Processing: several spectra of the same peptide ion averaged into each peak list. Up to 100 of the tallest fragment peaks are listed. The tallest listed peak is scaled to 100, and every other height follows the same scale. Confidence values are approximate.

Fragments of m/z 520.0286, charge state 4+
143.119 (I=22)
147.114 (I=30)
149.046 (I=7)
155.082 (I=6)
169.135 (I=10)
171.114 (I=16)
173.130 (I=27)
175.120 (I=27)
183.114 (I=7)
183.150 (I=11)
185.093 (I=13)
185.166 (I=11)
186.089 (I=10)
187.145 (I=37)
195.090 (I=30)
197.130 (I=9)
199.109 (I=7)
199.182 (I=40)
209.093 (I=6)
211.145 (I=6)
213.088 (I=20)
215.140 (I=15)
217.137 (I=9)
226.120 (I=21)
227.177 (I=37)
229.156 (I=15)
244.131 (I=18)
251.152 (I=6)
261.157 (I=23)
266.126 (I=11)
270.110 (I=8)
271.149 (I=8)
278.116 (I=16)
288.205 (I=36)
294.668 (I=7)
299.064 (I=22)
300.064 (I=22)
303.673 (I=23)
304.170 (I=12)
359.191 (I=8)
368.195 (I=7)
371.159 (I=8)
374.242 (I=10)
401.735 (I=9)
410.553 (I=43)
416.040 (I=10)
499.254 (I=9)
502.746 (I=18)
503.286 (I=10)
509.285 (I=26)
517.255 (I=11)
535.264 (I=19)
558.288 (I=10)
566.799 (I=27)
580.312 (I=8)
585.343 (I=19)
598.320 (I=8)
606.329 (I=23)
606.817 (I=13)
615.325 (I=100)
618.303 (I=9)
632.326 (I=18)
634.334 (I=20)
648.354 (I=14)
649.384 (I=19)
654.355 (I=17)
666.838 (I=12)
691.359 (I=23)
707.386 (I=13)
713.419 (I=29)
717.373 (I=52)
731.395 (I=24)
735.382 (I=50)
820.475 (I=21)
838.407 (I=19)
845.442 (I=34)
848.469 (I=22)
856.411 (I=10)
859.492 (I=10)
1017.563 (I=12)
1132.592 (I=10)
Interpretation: GGRYTVTLPDGTKVEELNK
Confidence in the match: 99%
Alternative assignments: none found
PTMs: none
Elemental formula: C90H149N25O31
Calculated mass: 2076.0851 Da
Ions assigned:
615.325 → y11++
717.373 → b7-H2O+
735.382 → b7+
410.553 → y11+++
187.145 → TL-CO internal
147.114 → y1+
566.799 → y10++
509.285 → y9++
731.395 → y6+
606.329 → b17+++
261.157 → y2+
848.469 → b8+
820.475 → a8+
634.334 → b6+
213.088 → PD internal
535.264 → b5+
632.326 → y5+
244.131 → y2-NH3+
215.140 → TL internal
185.093 → PD-CO internal
707.386 → a7+
606.817 → y11-NH3++
1017.563 → y9+
517.255 → b5-H2O+
183.150 → LP-CO internal
1132.592 → y10+
558.288 → y10-NH3++
859.492 → y7+
374.242 → y3+
503.286 → y4+
499.254 → PDGTK internal
197.130 → TL-H2O internal
371.159 → PDGT internal
598.320 → PDGTKV internal
271.149 → b3+
359.191 → b7-H2O++
270.110 → PDG internal
368.195 → b7++
211.145 → LP internal

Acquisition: Species: Escherichia coli. Fragmented by HCD.